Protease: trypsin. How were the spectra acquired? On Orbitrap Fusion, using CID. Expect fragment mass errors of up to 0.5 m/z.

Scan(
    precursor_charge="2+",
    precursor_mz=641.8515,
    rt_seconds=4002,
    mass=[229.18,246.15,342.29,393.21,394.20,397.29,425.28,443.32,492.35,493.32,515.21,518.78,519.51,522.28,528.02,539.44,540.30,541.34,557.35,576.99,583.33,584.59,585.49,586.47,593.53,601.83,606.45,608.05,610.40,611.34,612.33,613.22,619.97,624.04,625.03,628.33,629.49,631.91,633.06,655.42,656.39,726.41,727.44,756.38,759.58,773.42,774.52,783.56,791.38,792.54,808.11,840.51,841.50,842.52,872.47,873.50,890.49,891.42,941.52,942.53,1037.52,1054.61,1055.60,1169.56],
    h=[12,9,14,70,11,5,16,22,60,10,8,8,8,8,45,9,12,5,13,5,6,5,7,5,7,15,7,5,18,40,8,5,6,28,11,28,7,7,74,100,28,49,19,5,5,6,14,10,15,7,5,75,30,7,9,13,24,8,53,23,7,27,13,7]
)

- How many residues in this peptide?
  Its length is 11 residues.

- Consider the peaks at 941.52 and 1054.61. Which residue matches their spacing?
  Measured gap 113.09 versus residue mass 113.08: a match to leucine or isoleucine (L/I).

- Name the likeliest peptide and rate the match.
  IDLTNAYVFAR
Confidence in the match: 0.99

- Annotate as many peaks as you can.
  - y2+, 246.15
- y3+, 393.21
- y4+, 492.35
- y5+, 655.42
- y6+, 726.41
- y7+, 840.51
- y8+, 941.52
- y9+, 1054.61
- y9++, 528.02
- y10+, 1169.56
- y10++, 585.49
- b2+, 229.18
- b3+, 342.29
- b4+, 443.32
- b5+, 557.35
- b6+, 628.33
- b7+, 791.38
- b8+, 890.49
- b9+, 1037.52
- y9-H2O++, 518.78
- b4-H2O+, 425.28
- b5-NH3+, 540.30
- b6-H2O+, 610.40
- b6-NH3+, 611.34
- b7-H2O+, 773.42
- b8-H2O+, 872.47
- b8-NH3+, 873.50
- prec-H2O++, 633.06
- y3+ isotope, 394.20
- y4+ isotope, 493.32
- b5-NH3+ isotope, 541.34
- b6-NH3+ isotope, 612.33
- b6+ isotope, 629.49
- y5+ isotope, 656.39
- y6+ isotope, 727.44
- b7+ isotope, 792.54
- y7+ isotope, 841.50
- b8+ isotope, 891.42
- y8+ isotope, 942.53
- y9+ isotope, 1055.60